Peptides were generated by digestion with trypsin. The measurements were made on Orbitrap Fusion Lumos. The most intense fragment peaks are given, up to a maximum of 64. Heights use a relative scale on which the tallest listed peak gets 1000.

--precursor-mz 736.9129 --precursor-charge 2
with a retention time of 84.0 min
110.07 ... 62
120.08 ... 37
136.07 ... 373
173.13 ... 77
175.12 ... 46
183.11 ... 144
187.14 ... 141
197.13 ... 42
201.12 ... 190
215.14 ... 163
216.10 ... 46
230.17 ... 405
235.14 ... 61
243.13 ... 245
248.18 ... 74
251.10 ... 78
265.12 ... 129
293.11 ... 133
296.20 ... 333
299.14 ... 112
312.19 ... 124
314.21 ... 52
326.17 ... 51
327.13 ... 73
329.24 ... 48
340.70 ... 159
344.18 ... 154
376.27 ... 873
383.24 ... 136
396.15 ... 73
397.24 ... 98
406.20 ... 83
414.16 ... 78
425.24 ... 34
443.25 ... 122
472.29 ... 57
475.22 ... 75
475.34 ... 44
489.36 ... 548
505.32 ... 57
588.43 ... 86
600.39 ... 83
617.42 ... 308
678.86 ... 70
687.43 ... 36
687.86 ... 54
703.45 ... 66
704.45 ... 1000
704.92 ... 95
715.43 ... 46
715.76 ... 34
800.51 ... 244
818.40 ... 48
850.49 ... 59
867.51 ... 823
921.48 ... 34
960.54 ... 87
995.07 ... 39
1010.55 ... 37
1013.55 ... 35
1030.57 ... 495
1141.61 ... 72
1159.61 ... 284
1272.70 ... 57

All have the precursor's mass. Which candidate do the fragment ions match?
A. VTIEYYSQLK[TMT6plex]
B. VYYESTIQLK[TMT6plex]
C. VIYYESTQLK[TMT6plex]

Pick A, VTIEYYSQLK[TMT6plex]. Matched b and y ions: 11 for A, 3 for B and 3 for C.

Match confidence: 99%
Annotation:
* 376.27 = y(1)
* 489.36 = y(2)
* 617.42 = y(3)
* 704.45 = y(4)
* 867.51 = y(5)
* 1030.57 = y(6)
* 1159.61 = y(7)
* 1272.70 = y(8)
* 201.12 = b(2)
* 314.21 = b(3)
* 443.25 = b(4)
* 600.39 = y(3)-17
* 687.43 = y(4)-17
* 850.49 = y(5)-17
* 1013.55 = y(6)-17
* 1141.61 = y(7)-18
* 678.86 = y(9)-17^2
* 183.11 = b(2)-18
* 296.20 = b(3)-18
* 425.24 = b(4)-18
* 173.13 = a(2)
* 187.14 = internal TI-28
* 197.13 = internal TI-18
* 215.14 = internal TI
* 216.10 = internal SQ
* 243.13 = internal IE
* 251.10 = internal YS
* 265.12 = internal EY-28
* 293.11 = internal EY
* 299.14 = internal YY-28
* 326.17 = internal TIE-18
* 327.13 = internal YY
* 344.18 = internal TIE
* 396.15 = internal YYS-18
* 406.20 = internal IEY
* 414.16 = internal YYS
* 136.07 = imm. Y
* 230.17 = cleaved tag